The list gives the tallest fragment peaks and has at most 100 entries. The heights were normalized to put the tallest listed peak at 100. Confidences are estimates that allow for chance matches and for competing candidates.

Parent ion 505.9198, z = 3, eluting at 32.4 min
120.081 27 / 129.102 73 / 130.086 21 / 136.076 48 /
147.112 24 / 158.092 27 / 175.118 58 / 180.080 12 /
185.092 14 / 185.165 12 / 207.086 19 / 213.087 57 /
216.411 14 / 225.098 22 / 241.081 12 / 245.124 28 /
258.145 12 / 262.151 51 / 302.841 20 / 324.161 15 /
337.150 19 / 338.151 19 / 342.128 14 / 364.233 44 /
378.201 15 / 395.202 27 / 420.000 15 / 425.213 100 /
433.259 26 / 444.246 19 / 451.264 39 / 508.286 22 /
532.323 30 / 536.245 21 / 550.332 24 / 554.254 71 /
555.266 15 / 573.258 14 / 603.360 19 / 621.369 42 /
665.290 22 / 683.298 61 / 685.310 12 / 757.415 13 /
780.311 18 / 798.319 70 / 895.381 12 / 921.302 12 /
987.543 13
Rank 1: LLHSVAPDEEYSR
Est. probability: 99%
Modifications: none | Calculated monoisotopic mass: 1514.7365 Da | Error: +0.7 ppm | Explained intensity: 70% | Bond coverage: 10 of 12 | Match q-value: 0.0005 | Neutral mass: 1514.738 Da
Annotation: 425.21 -> y3; 554.25 -> y4; 798.32 -> y6; 683.30 -> y5; 175.12 -> y1; 213.09 -> internal-PD; 262.15 -> y2; 136.08 -> immonium Y; 364.23 -> b3; 621.37 -> b6; 451.26 -> b4; 532.32 -> b5-H2O; 245.12 -> y2-NH3; 395.20 -> internal-HSVA; 158.09 -> y1-NH3; 433.26 -> b4-H2O; 550.33 -> b5; 665.29 -> y5-H2O; 225.10 -> internal-HS; 536.25 -> y4-H2O; 207.09 -> internal-HS-H2O; 603.36 -> b6-H2O; 780.31 -> y6-H2O; 342.13 -> internal-PDE; 185.09 -> internal-PD-CO; 895.38 -> y7; 258.15 -> internal-SVA

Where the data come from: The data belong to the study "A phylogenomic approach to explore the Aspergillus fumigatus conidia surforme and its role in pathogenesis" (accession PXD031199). Recorded for this sample: material: conidial surface peptides (trypsin shaving); medium: potato dextrose agar. Digestion: trypsin. Mass spectrometer: Q Exactive HF.